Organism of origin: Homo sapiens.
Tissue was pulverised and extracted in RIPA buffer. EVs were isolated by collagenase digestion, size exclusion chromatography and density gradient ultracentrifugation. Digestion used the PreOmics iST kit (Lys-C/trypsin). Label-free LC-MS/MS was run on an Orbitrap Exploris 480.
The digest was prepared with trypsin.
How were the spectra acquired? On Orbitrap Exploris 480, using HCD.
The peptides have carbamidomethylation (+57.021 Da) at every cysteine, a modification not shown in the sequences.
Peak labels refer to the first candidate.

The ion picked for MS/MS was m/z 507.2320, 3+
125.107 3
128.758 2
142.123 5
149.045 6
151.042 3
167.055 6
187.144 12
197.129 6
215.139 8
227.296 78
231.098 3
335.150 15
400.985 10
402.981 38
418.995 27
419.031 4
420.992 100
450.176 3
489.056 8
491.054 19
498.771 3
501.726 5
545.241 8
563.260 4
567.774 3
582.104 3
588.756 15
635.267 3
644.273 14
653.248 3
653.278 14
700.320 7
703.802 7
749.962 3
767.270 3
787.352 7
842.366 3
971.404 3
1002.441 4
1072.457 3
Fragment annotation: 335.15 y2 +CR; 450.18 y3 +D; 563.26 y4 +I; 700.32 y5 +H; 787.35 y6 +S; 1002.44 y9 +GSA; 501.73 y9(2+); 545.24 y10(2+) +S; 588.76 y11(2+) +S; 653.28 y12(2+) +E; 703.80 y13(2+) +T; 215.14 b2 +LT; 1072.46 y10-NH3; 644.27 y12-H2O(2+); 197.13 b2-H2O; 187.14 a2
Top candidate: LTESSGSASHIDCR (0.99)
PTMs: only the fixed ones; Molecular formula: C59H98N20O25S; Mass error: +0.6 ppm; Explained intensity: 28%; Bond coverage: 10 of 13; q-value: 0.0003; Protein match: Complement component C9 (C9, P02748); Residues: 31-44; Observed mass: 1518.674 Da; Residues whose order the peaks leave open: G6-A8, C13-R14